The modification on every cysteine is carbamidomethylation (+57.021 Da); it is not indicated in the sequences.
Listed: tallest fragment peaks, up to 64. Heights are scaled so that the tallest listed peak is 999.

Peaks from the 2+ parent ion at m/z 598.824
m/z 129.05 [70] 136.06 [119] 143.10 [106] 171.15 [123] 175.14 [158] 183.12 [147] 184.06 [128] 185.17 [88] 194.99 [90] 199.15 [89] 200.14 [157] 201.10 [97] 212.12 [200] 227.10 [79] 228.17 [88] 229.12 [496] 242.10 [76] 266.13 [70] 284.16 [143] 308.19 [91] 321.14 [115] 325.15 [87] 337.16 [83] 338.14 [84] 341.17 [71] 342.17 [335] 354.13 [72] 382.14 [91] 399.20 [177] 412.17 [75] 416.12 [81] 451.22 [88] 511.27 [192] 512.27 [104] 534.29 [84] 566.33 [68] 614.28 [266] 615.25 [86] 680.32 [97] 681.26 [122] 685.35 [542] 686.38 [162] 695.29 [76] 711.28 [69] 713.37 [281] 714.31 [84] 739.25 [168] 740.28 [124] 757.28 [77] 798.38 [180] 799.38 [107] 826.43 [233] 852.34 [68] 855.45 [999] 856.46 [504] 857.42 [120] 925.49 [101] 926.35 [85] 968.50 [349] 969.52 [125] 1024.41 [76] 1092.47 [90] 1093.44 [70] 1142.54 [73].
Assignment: NNLGLAYIYR 50%; or NNLGIAYIYR 50%
Identified fragments (best match):
136.06  imm(Y)
175.14  y1+
212.12  b2-NH3+
229.12  b2+
321.14  y2-NH3+
325.15  b3-NH3+
338.14  y2+
342.17  b3+
382.14  b4-NH3+
399.20  b4+
451.22  y3+
566.33  b6-NH3+
614.28  y4+
615.25  y4+ 13C
685.35  y5+
686.38  y5+ 13C
798.38  y6+
799.38  y6+ 13C
855.45  y7+
856.46  y7+ 13C
968.50  y8+
969.52  y8+ 13C

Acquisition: Organism of origin: Trichodesmium erythraeum IMS101. Sample conditions: strain: IMS101. Digestion: trypsin. Acquisition instrument: Orbitrap Fusion. Low-resolution MS/MS; allow 0.5 m/z on fragment masses.